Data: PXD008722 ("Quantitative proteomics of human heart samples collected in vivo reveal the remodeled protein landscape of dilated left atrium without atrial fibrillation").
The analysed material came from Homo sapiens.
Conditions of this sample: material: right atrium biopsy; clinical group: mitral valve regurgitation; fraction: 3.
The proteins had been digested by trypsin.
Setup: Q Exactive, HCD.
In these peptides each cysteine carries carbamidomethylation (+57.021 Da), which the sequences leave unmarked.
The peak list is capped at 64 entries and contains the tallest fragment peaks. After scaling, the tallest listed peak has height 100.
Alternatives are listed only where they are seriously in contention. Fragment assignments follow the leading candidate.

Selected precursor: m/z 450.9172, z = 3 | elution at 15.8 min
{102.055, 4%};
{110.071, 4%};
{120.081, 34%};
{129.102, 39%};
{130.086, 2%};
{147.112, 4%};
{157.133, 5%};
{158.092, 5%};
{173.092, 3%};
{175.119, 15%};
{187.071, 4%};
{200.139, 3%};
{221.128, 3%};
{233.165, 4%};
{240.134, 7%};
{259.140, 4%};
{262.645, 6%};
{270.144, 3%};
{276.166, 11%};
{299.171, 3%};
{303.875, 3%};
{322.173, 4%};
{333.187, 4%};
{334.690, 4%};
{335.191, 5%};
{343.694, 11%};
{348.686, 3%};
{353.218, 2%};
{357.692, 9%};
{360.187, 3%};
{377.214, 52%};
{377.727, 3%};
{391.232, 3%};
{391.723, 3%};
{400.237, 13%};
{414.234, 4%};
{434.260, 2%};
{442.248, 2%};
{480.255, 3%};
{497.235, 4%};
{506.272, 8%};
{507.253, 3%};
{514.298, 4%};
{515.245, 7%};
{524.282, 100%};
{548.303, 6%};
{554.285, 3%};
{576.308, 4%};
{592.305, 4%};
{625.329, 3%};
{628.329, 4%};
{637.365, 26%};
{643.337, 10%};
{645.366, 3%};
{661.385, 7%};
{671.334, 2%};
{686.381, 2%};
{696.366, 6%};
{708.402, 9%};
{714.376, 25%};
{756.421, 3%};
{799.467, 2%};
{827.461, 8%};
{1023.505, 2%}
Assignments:
| m/z | ion |
|---|---|
| 175.119 | y1 +R |
| 276.166 | y2 +T |
| 377.214 | y3 +T |
| 524.282 | y4 +F |
| 262.645 | y4^2 |
| 637.365 | y5 +L |
| 708.402 | y6 +A |
| 1023.505 | y9 +GEE |
| 576.308 | y10^2 +K |
| 200.139 | b2 +AK |
| 514.298 | b5 +KGE |
| 643.337 | b6 +E |
| 322.173 | b6^2 |
| 714.376 | b7 +A |
| 357.692 | b7^2 |
| 827.461 | b8 +L |
| 414.234 | b8^2 |
| 158.092 | y1-NH3 |
| 259.140 | y2-NH3 |
| 360.187 | y3-NH3 |
| 506.272 | y4-H2O |
| 507.253 | y4-NH3 |
| 625.329 | b6-H2O |
| 696.366 | b7-H2O |
| 348.686 | b7-H2O^2 |
| 686.381 | a7 |
| 799.467 | a8 |
| 187.071 | int GE |
| 102.055 | Imm-E |
| 120.081 | Imm-F |
Peptide matches:
1. AKKGEEALFTTR (confidence 98%)
Mods: none; Precursor error: -0.4 ppm; Intensity explained: 68%; Cleavages seen: 9 of 11; Protein: Translocation protein SEC62 (SEC62, Q99442); Protein positions: 64-75; Observed mass: 1349.730 Da; Stretches of unproven order: A1-K2, G4-E5